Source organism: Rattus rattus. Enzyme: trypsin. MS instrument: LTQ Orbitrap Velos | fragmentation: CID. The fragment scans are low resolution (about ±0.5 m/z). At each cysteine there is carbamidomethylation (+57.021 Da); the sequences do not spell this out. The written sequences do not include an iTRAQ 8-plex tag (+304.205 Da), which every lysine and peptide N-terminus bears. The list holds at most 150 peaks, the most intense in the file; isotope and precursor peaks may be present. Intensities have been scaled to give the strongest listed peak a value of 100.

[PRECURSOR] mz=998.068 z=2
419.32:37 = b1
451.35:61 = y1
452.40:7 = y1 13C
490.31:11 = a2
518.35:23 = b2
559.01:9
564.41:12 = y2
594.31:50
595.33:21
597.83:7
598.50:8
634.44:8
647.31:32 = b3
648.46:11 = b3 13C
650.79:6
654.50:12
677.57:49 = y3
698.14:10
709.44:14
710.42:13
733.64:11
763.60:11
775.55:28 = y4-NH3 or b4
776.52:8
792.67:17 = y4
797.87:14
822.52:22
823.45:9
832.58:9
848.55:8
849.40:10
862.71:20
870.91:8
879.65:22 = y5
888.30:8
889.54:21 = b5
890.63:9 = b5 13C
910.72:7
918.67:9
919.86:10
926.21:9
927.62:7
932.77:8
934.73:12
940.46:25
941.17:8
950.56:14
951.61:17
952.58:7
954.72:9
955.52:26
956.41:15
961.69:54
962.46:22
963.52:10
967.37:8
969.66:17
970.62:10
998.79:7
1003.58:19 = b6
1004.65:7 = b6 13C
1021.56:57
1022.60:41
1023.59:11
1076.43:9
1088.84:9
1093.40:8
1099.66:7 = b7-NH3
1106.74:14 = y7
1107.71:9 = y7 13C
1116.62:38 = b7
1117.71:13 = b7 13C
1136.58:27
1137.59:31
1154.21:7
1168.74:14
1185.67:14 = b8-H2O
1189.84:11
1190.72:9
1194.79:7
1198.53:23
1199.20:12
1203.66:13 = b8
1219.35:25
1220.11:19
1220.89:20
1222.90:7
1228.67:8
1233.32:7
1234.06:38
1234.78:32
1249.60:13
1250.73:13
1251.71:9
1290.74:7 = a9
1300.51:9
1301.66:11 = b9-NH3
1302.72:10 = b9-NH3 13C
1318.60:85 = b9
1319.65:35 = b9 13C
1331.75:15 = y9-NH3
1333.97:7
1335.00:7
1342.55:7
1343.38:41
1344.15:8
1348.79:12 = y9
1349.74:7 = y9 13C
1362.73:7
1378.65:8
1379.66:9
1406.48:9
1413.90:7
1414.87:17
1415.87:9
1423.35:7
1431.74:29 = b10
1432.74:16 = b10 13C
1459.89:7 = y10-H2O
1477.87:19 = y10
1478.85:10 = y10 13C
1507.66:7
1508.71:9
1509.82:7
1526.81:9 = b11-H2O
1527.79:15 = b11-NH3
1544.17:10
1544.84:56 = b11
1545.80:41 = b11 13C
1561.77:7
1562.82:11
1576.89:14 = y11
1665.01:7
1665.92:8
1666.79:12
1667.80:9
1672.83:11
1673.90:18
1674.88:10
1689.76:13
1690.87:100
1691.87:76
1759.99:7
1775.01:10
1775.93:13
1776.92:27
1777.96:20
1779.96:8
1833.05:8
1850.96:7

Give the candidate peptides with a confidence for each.
NVEQNNLSDLIK, very strong

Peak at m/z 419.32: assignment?
Assignment for m/z 419.32: b1, i.e. the first residue (N), charge 1+.

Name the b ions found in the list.
b1, b2, b3, b5, b6, b7, b8, b9, b10 and b11.